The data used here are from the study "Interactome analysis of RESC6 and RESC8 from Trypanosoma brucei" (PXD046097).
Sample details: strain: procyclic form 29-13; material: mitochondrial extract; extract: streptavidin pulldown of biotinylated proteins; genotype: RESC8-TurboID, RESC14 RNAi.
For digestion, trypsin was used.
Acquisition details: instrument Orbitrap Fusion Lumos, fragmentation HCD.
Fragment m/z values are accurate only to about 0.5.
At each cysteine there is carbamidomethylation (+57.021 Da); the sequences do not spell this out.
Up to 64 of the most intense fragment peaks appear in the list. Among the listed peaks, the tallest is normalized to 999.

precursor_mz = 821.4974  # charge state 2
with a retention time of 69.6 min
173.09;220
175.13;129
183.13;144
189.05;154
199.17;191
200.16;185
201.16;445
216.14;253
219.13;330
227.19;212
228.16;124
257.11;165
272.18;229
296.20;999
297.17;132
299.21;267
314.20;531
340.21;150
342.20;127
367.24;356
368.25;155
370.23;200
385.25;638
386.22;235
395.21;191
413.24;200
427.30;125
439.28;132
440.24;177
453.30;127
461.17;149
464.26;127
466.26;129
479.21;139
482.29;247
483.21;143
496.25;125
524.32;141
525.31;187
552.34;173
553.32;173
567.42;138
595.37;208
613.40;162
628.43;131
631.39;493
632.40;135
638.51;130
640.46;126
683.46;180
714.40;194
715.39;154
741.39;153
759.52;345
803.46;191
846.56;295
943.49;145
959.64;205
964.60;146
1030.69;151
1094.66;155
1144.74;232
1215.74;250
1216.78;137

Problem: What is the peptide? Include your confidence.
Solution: LSLLANALSKPTLTSL
Certainty: 99%

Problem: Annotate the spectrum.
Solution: 296.20: b3-H2O, 314.20: b3, 631.39: y6, 201.16: b2, 759.52: y7, 219.13: y2, 846.56: y8, 1215.74: y12, 1144.74: y11, 173.09: a2, 595.37: b6-NH3, 959.64: y9, 683.46: b7, 613.40: y6-H2O, 1030.69: y10, 183.13: b2-H2O, 1216.78: y12 isotope, 632.40: y6 isotope, 427.30: b4

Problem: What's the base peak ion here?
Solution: Peak m/z 296.20 -> b3-H2O: the first 3 residues (LSL), charge 1+ after loss of water.